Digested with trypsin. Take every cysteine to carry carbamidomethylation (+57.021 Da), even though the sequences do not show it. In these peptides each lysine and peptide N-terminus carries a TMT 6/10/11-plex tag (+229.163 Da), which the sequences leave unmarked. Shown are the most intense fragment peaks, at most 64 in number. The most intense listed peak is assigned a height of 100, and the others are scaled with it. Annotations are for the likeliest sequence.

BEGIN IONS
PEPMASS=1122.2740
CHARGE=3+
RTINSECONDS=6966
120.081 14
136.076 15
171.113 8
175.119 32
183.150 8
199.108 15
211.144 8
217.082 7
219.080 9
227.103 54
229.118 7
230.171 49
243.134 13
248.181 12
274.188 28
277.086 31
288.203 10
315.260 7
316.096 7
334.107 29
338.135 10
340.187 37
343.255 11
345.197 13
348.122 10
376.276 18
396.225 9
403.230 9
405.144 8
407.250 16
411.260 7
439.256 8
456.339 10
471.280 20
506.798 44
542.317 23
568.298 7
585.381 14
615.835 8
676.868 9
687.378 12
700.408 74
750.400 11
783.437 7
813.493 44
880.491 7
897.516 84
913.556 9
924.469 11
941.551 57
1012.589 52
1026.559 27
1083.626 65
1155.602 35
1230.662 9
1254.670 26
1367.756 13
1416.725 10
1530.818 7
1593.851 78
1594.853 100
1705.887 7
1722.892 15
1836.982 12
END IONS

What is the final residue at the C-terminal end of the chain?
The residue is arginine (R).

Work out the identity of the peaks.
{"y(1)": 175.119, "y(2)": 274.188, "y(3)": 403.230, "y(6)": 687.378, "y(8)": 897.516, "y(9)": 1026.559, "y(10)": 1155.602, "y(11)": 1254.670, "y(12)": 1367.756, "y(14)": 1593.851, "y(15)": 1722.892, "b(1)": 343.255, "b(2)": 456.339, "b(3)": 585.381, "b(4)": 700.408, "b(5)": 813.493, "b(6)": 941.551, "b(7)": 1012.589, "b(8)": 1083.626, "b(9)": 1230.662, "b(11)": 1416.725, "y(7)-NH3": 783.437, "y(8)-NH3": 880.491, "a(1)": 315.260, "a(6)": 913.556, "internal GL": 171.113, "internal PL-CO": 183.150, "internal EP-CO": 199.108, "internal PL": 211.144, "internal AM(ox)": 219.080, "internal EP": 227.103, "internal DI": 229.118, "internal LE": 243.134, "internal M(ox)E": 277.086, "internal M(ox)EG-H2O": 316.096, "internal M(ox)EG": 334.107, "internal LEP": 340.187, "internal AM(ox)E": 348.122, "internal PLGQ": 396.225, "internal AM(ox)EG": 405.144, "internal PELV": 439.256, "internal PELVE": 568.298, "whole tag": 230.171, "y(14) isotope": 1594.853}

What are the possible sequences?
- LLEDIQAAM(ox)EGLLEPELVEEPLGQVEVR - probable

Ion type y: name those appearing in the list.
y1, y2, y3, y6, y8, y9, y10, y11, y12, y14 and y15.

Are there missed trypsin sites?
Count: 0.

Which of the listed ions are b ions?
b1, b2, b3, b4, b5, b6, b7, b8, b9 and b11.